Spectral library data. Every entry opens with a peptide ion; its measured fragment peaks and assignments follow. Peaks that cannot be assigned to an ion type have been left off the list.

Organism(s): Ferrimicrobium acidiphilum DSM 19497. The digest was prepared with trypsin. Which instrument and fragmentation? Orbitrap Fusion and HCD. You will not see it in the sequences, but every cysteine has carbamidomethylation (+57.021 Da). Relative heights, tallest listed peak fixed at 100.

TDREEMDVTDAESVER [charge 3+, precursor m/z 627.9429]
217.082(8.7) b2
403.227(7.0) y3
439.177(15.5) b7²⁺
488.706(14.1) b8²⁺
490.261(34.4) y4
539.231(20.0) b9²⁺
619.307(53.9) y5
621.942(9.4) precursor-H2O³⁺
631.269(15.5) b5
690.342(51.0) y6
762.311(16.2) b6
787.367(7.0) y7-H2O
805.370(73.0) y7
877.338(100.0) b7
906.419(66.3) y8
976.407(56.7) b8
1077.456(15.7) b9
Estimated probability: 0.99

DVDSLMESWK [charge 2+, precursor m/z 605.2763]
187.108(100.0) a2
215.103(21.8) b2
333.193(6.3) y2
399.152(9.5) b4-H2O
420.227(17.7) y3
549.267(10.9) y4
680.310(27.0) y5
793.394(17.1) y6
880.428(30.6) y7
977.436(10.1) y8-H2O
995.453(87.3) y8
Estimated probability: 0.99

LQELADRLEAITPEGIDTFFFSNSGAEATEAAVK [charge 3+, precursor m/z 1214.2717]
242.151(5.4) b2
295.145(5.7) FF internal
317.218(6.9) y3
415.183(5.9) EGID internal
613.281(12.1) PEGIDT internal
689.384(15.6) y7
818.427(17.9) y8
946.488(30.1) y10
975.005(7.8) b18-NH3²⁺
983.523(7.8) b18²⁺
1033.521(20.7) y11
1048.042(9.7) b19-H2O²⁺
1068.573(21.6) b9
1130.547(10.1) y12-NH3
1136.032(18.4) y22-NH3²⁺
1139.605(26.7) b10
1144.542(36.8) y22²⁺
1145.043(58.6) y22²⁺ 13C
1147.564(33.9) y12
1195.074(14.0) y23²⁺
1234.596(57.3) y13
1252.695(100.0) b11
1335.716(17.7) b12-H2O
1353.736(88.6) b12
1381.662(49.0) y14
1510.712(9.8) y15-H2O
1511.706(10.3) y15-NH3
1528.729(43.6) y15
1529.732(45.6) y15 13C
1579.832(12.4) b14
1675.801(20.1) y16
1749.919(10.9) b16
Estimated probability: 0.99